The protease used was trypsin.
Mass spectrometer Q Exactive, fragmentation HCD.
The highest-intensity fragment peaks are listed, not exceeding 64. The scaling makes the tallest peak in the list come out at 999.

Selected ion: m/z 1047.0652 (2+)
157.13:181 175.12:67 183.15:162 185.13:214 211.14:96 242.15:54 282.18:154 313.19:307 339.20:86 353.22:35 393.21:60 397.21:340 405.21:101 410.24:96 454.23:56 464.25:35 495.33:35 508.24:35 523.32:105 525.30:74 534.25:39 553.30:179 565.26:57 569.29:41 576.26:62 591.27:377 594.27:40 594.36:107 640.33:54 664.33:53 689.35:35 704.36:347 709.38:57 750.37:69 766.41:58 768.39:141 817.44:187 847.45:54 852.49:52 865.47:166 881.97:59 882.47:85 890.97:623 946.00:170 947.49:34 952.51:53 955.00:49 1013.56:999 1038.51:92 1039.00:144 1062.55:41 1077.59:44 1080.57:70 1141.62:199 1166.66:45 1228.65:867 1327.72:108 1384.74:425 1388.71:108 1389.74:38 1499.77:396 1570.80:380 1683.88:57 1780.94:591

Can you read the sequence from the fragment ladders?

The precursor m/z of 1047.0652 at charge 2+ translates to a neutral mass of 2092.116 Da.

y series (read from the C-terminus; start 19.018, water plus a proton):
y1 175.12: +156.10 = R
y3 405.21: +230.09 = tentatively E + T, or M + V, order unknown
y4 534.25: +129.04 = E
y5 591.27: +57.02 = G
y6 704.36: +113.09 = L/I
y7 817.44: +113.08 = L/I
y9 1013.56: +196.12 = tentatively P + V, order unknown
y10 1141.62: +128.06 = Q
y11 1228.65: +87.03 = S
y12 1327.72: +99.07 = V
y13 1384.74: +57.02 = G
y14 1499.77: +115.03 = D
y15 1570.80: +71.03 = A
y16 1683.88: +113.08 = L/I
y17 1780.94: +97.06 = P
Going from the last y ion to the whole peptide (MH+): 312.18 = a gap consistent with R + R

Series: b; read from: N-terminus; start: a proton (1.007):
b2 185.13: +184.12 = tentatively A + L/I, order unknown
b3 313.19: +128.06 = Q
b4 410.24: +97.05 = P
b5 523.32: +113.08 = L/I
b6 594.36: +71.04 = A
b7 709.38: +115.02 = D
b8 766.41: +57.03 = G
b9 865.47: +99.06 = V
b10 952.51: +87.04 = S
b11 1080.57: +128.06 = Q

These steps get as far as <184.12>QPLADGVSQ<196.12>LLGE<230.09>R, leaving the gaps open. I and L are not distinguished.

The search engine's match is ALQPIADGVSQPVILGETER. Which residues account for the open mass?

The gap of 184.12 is AL, calculated 184.121.
The gap of 196.12 is PV, calculated 196.121.
The gap of 230.09 is TE, calculated 230.090.
Peptide mass: 2092.116 Da (calculated).

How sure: confident, 99%
Matched peaks:
mz,ion
1013.56,y9+
1228.65,y11+
890.97,y17++
1780.94,y17+
1384.74,y13+
1499.77,y14+
1570.80,y15+
591.27,y5+
704.36,y6+
397.21,PIAD internal
313.19,b3+
185.13,b2+
1141.62,y10+
817.44,y7+
157.13,a2+
553.30,PIADGV internal
946.00,y18-H2O++
865.47,b9+
183.15,PI-CO internal
282.18,PIA internal
1327.72,y12+
594.36,b6+
523.32,b5+
405.21,y3+
410.24,b4+
211.14,PI internal
339.20,LQP internal
882.47,y17-NH3++
1080.57,b11+
175.12,y1+
393.21,b4-NH3+
881.97,y17-H2O++
766.41,b8+
1683.88,y16+
709.38,b7+
454.23,PIADG internal
242.15,LQ internal
952.51,b10+
955.00,y18++
1062.55,b11-H2O+
534.25,y4+
495.33,a5+